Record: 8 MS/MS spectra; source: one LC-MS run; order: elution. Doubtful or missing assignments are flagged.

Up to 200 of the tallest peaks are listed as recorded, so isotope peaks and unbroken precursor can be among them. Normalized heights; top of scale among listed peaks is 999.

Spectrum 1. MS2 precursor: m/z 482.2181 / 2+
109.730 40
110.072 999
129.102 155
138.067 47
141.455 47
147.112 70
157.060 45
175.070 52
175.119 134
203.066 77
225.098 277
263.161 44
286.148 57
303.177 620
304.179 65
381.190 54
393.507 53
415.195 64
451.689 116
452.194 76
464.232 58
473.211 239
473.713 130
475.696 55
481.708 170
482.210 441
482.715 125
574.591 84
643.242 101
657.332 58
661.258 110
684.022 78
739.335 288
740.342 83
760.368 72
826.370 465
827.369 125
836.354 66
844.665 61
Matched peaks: none
Plausible peptides: unassigned

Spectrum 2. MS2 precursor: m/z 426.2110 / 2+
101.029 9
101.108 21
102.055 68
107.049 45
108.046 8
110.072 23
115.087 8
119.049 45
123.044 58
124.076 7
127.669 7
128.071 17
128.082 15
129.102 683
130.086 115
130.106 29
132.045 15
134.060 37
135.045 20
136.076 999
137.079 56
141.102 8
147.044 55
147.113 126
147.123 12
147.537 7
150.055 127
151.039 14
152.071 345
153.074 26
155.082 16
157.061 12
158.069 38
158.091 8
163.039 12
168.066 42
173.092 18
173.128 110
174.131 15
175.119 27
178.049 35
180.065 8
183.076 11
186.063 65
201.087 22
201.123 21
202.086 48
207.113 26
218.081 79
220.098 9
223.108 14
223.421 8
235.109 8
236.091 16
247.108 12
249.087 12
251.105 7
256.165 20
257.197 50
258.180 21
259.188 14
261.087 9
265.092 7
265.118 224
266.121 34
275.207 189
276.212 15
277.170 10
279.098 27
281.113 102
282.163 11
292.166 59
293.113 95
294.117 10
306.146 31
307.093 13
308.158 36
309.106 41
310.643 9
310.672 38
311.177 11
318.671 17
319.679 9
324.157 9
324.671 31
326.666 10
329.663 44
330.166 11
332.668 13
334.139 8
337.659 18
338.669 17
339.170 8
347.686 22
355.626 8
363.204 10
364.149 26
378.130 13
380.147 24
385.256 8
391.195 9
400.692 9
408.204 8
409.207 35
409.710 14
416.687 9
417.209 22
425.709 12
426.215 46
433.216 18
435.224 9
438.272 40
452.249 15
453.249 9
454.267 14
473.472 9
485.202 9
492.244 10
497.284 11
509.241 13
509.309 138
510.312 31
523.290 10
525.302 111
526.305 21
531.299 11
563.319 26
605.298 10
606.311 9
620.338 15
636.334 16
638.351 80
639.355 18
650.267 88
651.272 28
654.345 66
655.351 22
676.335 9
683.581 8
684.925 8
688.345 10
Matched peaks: none
Plausible peptides: no peptide assigned

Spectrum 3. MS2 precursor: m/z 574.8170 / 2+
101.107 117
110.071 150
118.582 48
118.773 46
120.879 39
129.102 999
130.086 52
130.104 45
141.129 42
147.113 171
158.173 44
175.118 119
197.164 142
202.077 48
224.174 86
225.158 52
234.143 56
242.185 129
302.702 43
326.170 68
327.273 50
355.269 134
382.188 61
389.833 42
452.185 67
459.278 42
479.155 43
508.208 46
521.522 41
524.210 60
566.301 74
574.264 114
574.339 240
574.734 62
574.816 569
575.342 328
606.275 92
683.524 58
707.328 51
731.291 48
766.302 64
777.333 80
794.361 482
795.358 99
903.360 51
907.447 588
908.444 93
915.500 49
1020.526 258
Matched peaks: 129.102: y1-H2O; 907.447: y8; 574.816: p^2+; 794.361: y7; 1020.526: y9; 147.113: y1; 355.269: b3; 242.185: b2; 101.107: a1; 795.358: y7 13C; 908.444: y8 13C; 224.174: b2-H2O; 777.333: y7-NH3; 566.301: p-NH3^2+; 234.143: y2; 225.158: b2-NH3; 130.086: y1-NH3; 707.328: y6; 327.273: a3; 915.500: b8; 130.104: y1-H2O 13C
Plausible peptides:
  KLISEMNVSK	probable
Calculated mass: 1147.6271 Da
Backbone bonds with an ion: 6 of 9

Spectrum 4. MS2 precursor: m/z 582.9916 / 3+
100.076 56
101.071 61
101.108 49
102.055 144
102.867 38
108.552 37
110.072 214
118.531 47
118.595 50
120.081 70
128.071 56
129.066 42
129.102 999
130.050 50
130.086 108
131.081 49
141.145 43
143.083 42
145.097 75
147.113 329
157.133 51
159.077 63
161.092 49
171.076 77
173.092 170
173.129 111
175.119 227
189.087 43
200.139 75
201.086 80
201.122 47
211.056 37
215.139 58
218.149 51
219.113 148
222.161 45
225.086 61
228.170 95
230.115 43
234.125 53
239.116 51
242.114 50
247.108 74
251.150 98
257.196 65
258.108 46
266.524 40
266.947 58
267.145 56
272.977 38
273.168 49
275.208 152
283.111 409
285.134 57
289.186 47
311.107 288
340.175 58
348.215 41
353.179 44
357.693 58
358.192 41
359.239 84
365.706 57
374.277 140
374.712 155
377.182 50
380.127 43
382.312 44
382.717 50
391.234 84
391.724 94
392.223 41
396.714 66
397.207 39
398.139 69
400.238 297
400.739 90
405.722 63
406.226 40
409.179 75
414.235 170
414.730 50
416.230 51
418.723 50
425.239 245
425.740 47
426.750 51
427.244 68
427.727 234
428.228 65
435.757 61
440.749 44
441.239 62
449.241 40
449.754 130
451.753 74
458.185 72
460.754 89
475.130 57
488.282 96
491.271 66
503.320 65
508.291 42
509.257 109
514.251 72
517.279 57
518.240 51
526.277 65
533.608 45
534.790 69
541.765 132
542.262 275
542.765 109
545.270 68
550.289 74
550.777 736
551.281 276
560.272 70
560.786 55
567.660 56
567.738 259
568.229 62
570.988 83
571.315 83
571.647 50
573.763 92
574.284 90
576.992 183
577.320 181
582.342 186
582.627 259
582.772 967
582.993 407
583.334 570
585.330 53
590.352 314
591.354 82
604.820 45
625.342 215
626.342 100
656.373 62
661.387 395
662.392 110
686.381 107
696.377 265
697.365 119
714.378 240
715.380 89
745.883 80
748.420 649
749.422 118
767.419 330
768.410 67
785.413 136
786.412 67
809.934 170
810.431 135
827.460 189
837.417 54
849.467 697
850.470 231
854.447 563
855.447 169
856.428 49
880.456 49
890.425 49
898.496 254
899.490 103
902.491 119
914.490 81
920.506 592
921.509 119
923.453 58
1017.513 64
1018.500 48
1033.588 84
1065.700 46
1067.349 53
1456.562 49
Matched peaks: none
Plausible peptides: none found
Seems to contain ions of: M(ox)YSAAHEAIR, 2+, precursor 582.78. Ions: 175.119: y1; 311.107: b2; 359.239: y3; 398.139: b3; 488.282: y4; 625.342: y5; 696.377: y6; 767.419: y7; 854.447: y8; 1017.513: y9

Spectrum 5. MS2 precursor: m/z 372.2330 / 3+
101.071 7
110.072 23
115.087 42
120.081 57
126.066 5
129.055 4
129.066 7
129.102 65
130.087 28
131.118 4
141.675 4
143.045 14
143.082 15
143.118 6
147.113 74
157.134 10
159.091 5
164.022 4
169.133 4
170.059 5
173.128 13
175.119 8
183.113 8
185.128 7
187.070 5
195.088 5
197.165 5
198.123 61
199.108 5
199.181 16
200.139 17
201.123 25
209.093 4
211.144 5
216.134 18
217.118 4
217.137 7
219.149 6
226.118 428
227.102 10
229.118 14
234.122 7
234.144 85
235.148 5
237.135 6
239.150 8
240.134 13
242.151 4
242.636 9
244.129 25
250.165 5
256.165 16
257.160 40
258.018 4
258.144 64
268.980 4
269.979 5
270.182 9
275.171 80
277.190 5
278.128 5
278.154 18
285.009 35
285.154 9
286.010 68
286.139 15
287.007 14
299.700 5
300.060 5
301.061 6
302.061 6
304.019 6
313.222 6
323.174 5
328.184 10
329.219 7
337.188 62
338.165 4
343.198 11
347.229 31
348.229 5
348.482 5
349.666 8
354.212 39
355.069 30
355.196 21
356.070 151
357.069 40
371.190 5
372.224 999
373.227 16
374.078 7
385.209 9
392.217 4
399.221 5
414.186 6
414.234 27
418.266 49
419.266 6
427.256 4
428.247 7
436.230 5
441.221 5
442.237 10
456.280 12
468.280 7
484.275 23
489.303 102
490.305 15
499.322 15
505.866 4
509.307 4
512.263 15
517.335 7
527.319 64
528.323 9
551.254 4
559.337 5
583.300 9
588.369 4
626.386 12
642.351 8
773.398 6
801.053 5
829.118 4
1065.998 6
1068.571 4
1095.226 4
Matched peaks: 489.303: y5; 234.144: y2; 147.113: y1; 129.102: y1-H2O; 527.319: b5; 418.266: y4; 347.229: y3; 130.087: y1-NH3; 414.234: b4; 201.123: y4-NH3^2+; 216.134: y2-H2O; 200.139: b2; 256.165: int(AAL); 499.322: a5; 490.305: y5 13C; 456.280: int(KVDL); 626.386: b6; 343.198: int(KVD); 328.184: int(VDL); 528.323: b5 13C; 183.113: b2-NH3; 329.219: y3-H2O; 419.266: y4 13C; 348.229: y3 13C; 199.108: b4-NH3^2+; 399.221: int(DLVA); 235.148: y2 13C; 509.307: b5-H2O; 427.256: int(VDLV); 217.118: y2-NH3; 588.369: y6; 242.151: int(VAA)
Plausible peptides:
  AKVDLVAALSK	confident
Calculated mass: 1113.6758 Da
Backbone bonds with an ion: 8 of 10

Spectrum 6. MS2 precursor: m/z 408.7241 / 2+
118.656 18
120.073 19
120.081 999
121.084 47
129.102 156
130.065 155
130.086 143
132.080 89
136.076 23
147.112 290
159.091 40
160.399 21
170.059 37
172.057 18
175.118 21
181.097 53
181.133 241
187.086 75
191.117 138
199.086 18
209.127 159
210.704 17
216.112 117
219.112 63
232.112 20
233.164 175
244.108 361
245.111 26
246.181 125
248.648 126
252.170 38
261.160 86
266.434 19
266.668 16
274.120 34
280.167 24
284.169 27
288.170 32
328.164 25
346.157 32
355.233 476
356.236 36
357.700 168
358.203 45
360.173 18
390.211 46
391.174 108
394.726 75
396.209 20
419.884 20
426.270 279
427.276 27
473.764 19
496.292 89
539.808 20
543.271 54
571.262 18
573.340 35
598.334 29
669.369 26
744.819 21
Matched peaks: none
Plausible peptides: unassigned

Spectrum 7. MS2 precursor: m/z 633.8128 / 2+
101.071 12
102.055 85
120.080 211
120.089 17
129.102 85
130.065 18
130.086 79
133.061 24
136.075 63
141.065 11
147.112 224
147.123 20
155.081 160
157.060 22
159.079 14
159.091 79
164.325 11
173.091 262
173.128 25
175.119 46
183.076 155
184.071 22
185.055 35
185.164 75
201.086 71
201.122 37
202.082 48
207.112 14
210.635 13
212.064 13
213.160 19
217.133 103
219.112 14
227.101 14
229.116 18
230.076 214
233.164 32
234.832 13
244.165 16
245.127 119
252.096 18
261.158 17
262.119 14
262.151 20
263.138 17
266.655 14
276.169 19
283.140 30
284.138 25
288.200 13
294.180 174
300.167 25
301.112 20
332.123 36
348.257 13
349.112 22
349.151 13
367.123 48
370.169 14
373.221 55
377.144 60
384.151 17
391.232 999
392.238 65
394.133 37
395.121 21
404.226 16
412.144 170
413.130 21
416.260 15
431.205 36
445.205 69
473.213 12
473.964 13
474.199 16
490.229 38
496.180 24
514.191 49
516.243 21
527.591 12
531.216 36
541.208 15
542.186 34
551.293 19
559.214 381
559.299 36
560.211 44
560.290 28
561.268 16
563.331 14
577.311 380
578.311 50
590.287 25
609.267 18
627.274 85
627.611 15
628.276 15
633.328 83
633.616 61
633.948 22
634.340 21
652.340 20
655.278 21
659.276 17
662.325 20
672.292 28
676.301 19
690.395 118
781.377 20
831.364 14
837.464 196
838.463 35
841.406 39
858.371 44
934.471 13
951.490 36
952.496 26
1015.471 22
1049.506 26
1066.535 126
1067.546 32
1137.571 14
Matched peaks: 173.091: a2; 120.080: imm. F; 183.076: b2-H2O; 1066.535: y8; 102.055: a1; 201.086: b2; 175.119: y1; 1067.546: y8 13C; 560.290: y9-H2O^2+; 1049.506: y8-NH3; 262.151: y2; 1137.571: y9
Plausible peptides:
  EAEERFRSSR	likely

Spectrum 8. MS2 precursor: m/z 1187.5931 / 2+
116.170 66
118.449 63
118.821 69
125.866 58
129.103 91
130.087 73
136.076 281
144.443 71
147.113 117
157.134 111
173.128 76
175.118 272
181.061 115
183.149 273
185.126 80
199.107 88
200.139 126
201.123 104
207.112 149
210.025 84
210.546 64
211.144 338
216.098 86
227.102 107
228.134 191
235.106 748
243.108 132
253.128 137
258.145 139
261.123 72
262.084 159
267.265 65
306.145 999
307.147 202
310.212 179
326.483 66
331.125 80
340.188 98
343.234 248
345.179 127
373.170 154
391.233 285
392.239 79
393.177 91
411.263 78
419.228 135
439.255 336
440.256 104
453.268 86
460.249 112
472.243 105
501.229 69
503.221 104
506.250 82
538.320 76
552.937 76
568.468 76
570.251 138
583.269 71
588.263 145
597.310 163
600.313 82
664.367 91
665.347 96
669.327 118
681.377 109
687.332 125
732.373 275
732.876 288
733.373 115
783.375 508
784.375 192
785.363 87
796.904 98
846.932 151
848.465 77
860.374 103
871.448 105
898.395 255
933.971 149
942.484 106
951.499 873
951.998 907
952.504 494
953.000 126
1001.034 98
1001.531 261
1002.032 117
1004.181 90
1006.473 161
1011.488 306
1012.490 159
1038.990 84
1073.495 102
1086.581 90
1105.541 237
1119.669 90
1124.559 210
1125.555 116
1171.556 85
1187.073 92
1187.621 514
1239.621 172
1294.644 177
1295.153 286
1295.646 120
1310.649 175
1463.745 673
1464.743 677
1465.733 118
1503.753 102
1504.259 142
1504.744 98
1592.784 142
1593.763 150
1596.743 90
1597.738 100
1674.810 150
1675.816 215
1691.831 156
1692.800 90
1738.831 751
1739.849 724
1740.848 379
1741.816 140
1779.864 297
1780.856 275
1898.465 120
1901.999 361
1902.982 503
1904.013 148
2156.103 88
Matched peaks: none
Plausible peptides: unknown

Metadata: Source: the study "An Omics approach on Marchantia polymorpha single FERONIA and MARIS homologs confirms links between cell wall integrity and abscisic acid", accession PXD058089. Sample origin: Marchantia polymorpha. Experimental condition: run type: fraction series; material: thallus with rhizoids; pooled conditions: Tak-1, Tak-2, Mpfer-1, Mpmri-1; extract: strong cation exchange fractionation; fraction: SCX fraction 8. The protein sample was treated with trypsin for digestion. Acquired on Q Exactive Plus with HCD.